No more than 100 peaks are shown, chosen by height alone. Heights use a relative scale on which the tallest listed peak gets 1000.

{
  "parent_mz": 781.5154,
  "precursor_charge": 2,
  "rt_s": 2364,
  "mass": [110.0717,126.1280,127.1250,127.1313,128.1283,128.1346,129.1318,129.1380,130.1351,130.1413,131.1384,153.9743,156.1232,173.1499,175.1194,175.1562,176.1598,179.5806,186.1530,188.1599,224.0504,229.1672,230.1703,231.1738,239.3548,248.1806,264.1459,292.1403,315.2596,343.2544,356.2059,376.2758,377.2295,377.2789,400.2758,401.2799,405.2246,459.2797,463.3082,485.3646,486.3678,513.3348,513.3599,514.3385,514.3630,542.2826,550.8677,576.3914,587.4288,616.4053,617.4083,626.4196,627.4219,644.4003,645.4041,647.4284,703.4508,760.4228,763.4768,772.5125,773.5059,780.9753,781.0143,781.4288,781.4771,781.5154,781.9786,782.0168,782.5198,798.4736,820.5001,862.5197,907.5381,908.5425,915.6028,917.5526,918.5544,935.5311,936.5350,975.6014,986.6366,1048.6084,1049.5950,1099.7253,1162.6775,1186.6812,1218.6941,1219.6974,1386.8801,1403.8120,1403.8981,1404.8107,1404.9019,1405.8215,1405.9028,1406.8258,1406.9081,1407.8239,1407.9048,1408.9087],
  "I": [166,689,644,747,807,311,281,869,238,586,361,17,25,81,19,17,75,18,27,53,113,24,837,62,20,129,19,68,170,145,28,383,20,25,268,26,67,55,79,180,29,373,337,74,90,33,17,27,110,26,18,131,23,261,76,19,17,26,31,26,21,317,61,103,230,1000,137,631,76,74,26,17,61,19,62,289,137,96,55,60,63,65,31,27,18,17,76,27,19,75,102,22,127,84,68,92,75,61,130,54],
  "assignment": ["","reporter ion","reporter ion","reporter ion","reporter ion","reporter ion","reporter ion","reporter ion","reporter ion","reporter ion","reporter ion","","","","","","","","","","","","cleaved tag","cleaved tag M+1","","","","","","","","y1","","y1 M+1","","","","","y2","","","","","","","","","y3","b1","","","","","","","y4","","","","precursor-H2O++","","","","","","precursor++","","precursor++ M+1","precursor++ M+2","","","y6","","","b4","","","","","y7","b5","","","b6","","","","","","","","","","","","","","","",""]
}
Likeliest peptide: (+229.16)-K(+229.16)LTNALSK(+229.16)
Assignment confidence: probable
Elemental formula: C62[13C]12H131N14[15N]3O18
Calculated monoisotopic mass: 1561.0172 Da
Explained intensity: 59%
Protein: Dystrobrevin alpha (Dtna, Q9D2N4)
Position in protein: 298-305
Taxon: Mus musculus
Order taken from the database: T3-N4
Apparently also in the isolation window: (+229.16)-IGIMPGHIHK(+229.16) (2+, m/z 780.98): b2 400.2758, y2 513.3348, b3 513.3599, y3 626.4196, b4 644.4003, y4 763.4768, b6 798.4736, y5 820.5001, y6 917.5526, b7 935.5311, y9 1218.6941

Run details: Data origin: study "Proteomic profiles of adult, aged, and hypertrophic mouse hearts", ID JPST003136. The biological material was derived from Mus musculus. Left ventricles homogenized and sonicated, trypsin digested, TMT 10-plex labelled, high-pH reversed-phase fractionated; nanoLC on Easy-nLC, 120 min gradient, Q-Exactive HF DDA top 15. Conditions of this sample: strain: C57BL/6J; material: heart left ventricle. Proteins were cut into peptides with trypsin. The spectra were recorded with HCD fragmentation.